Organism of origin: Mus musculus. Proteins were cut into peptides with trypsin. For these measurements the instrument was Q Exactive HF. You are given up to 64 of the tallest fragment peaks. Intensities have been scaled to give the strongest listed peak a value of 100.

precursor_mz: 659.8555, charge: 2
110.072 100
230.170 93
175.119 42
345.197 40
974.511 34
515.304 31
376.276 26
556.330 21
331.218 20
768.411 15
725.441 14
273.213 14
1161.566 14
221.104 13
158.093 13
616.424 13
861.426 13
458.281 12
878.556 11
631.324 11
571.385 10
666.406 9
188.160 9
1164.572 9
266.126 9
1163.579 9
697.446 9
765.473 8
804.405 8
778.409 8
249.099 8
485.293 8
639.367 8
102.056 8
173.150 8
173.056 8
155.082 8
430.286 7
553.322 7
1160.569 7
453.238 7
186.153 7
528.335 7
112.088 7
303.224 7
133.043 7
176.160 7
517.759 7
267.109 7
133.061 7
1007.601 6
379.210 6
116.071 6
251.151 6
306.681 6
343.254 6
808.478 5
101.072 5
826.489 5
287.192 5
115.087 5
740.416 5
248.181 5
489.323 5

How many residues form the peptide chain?
Residue count: 10.

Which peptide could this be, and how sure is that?
(+229.16)-DLGPLTC(+57.02)SAR
Reliability: 99%

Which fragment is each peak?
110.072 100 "none"
230.170 93 "whole tag"
175.119 42 "y1"
345.197 40 "b1"
974.511 34 "y9"
515.304 31 "b3"
376.276 26 "none"
556.330 21 "none"
331.218 20 "none"
768.411 15 "none"
725.441 14 "b5"
273.213 14 "none"
1161.566 14 "none"
221.104 13 "none"
158.093 13 "y1-NH3"
616.424 13 "none"
861.426 13 "y8"
458.281 12 "b2"
878.556 11 "none"
631.324 11 "none"
571.385 10 "none"
666.406 9 "none"
188.160 9 "none"
1164.572 9 "none"
266.126 9 "none"
1163.579 9 "none"
697.446 9 "a5"
765.473 8 "none"
804.405 8 "y7"
778.409 8 "none"
249.099 8 "none"
485.293 8 "none"
639.367 8 "none"
102.056 8 "none"
173.150 8 "none"
173.056 8 "none"
155.082 8 "none"
430.286 7 "a2"
553.322 7 "none"
1160.569 7 "none"
453.238 7 "none"
186.153 7 "none"
528.335 7 "none"
112.088 7 "imm. R-NH3"
303.224 7 "none"
133.043 7 "imm. C(cam)"
176.160 7 "none"
517.759 7 "none"
267.109 7 "none"
133.061 7 "none"
1007.601 6 "none"
379.210 6 "none"
116.071 6 "none"
251.151 6 "none"
306.681 6 "none"
343.254 6 "none"
808.478 5 "b6-H2O"
101.072 5 "none"
826.489 5 "b6"
287.192 5 "none"
115.087 5 "none"
740.416 5 "none"
248.181 5 "none"
489.323 5 "none"
Probable second peptide in the scan: (+229.16)-TPGAM(+15.99)EHELVLHQLR/3 at m/z 659.36, with b3 485.293, y4 553.322, b4 556.330, y5 666.406, y6 765.473, y7 878.556, y8 1007.601